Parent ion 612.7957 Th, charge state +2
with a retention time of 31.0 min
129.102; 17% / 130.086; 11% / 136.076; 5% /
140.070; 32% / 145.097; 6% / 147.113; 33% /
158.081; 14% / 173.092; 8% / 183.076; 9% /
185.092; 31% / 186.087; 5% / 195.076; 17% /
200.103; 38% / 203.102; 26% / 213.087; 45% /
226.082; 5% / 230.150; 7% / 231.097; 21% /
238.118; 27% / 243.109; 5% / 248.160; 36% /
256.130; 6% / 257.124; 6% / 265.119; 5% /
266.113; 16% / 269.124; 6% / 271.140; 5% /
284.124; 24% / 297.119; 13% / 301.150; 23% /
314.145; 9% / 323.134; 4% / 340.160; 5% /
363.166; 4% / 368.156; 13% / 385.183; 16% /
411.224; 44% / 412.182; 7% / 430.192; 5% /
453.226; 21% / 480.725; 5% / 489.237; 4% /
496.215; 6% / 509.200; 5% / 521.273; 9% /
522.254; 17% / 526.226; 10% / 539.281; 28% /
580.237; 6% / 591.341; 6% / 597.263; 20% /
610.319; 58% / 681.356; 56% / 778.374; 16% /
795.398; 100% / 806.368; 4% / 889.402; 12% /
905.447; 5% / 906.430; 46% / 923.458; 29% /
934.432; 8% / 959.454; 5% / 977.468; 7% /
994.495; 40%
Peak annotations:
147.113: y(1) +K
248.160: y(2) +T
411.224: y(3) +Y
539.281: y(4) +Q
610.319: y(5) +A
681.356: y(6) +A
795.398: y(7) +N
923.458: y(8) +Q
994.495: y(9) +A
231.097: b(2) +ET
430.192: b(4) +AQ
129.102: y(1)-H2O
130.086: y(1)-NH3
230.150: y(2)-H2O
521.273: y(4)-H2O
522.254: y(4)-NH3
778.374: y(7)-NH3
905.447: y(8)-H2O
906.430: y(8)-NH3
453.226: y(8)-H2O^2+
977.468: y(9)-NH3
489.237: y(9)-NH3^2+
213.087: b(2)-H2O
284.124: b(3)-H2O
412.182: b(4)-H2O
526.226: b(5)-H2O
597.263: b(6)-H2O
203.102: a(2)
145.097: int(TA-CO)
173.092: int(TA)
186.087: int(NA)
200.103: int(AQ)
243.109: int(QN)
257.124: int(NAA)
265.119: int(YT)
271.140: int(AAQ)
301.150: int(TAQ)
314.145: int(AQN)
363.166: int(AQY)
385.183: int(AQNA)
136.076: Imm-Y
Best match: ETAQNAAQYTK
Assignment confidence: confident
Molecular formula: C51H81N15O20
Error: -1.1 ppm
Intensity explained: 78%
Bond coverage: 9 of 10

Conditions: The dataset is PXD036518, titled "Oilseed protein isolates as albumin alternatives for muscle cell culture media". Experimental condition: organism: Brassica napus; material: rapeseed protein isolate; extract: alkaline extraction, acid precipitation, soluble at pH 7.2, ultrafiltration 3 kDa. The sample was digested using trypsin. How were the spectra acquired? On Orbitrap Exploris 480, using HCD.